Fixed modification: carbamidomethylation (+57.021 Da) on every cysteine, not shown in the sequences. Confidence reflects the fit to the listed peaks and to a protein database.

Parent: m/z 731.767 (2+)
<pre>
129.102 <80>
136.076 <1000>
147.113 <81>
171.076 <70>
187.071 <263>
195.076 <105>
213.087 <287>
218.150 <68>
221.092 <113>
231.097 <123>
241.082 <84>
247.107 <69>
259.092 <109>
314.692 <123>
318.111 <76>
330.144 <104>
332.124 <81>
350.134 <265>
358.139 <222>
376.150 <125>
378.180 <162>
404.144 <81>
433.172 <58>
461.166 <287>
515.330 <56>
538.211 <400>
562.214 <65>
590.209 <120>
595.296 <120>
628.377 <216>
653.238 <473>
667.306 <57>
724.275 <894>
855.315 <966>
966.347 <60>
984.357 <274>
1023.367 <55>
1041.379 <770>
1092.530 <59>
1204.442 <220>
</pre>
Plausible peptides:
  ET[+27.9949]YGEMADCCAK	65%
  [+27.9949]-ETYGEMADCCAK	25%
The fragments leave the site open.
Organism: Homo sapiens
Neutral mass: 1461.519 Da
Assignments (top candidate):
<pre>
129.102 <80> = y1-H2O
136.076 <1000> = Y immonium
147.113 <81> = y1
171.076 <70> = none
187.071 <263> = int. GE
195.076 <105> = none
213.087 <287> = none
218.150 <68> = y2
221.092 <113> = int. YG
231.097 <123> = a2
241.082 <84> = b2-H2O
247.107 <69> = none
259.092 <109> = b2
314.692 <123> = none
318.111 <76> = int. GEM
330.144 <104> = none
332.124 <81> = int. T[+27.9949]YG-H2O
350.134 <265> = int. T[+27.9949]YG
358.139 <222> = none
376.150 <125> = none
378.180 <162> = y3
404.144 <81> = b3-H2O
433.172 <58> = none
461.166 <287> = b4-H2O
515.330 <56> = none
538.211 <400> = y4
562.214 <65> = none
590.209 <120> = b5-H2O
595.296 <120> = none
628.377 <216> = none
653.238 <473> = y5
667.306 <57> = none
724.275 <894> = y6
855.315 <966> = y7
966.347 <60> = y8-H2O
984.357 <274> = y8
1023.367 <55> = y9-H2O
1041.379 <770> = y9
1092.530 <59> = none
1204.442 <220> = y10
</pre>

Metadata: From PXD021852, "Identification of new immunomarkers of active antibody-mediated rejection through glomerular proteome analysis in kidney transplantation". Sample species: Homo sapiens. The proteins were cleaved with trypsin. Measured on Orbitrap Fusion Lumos.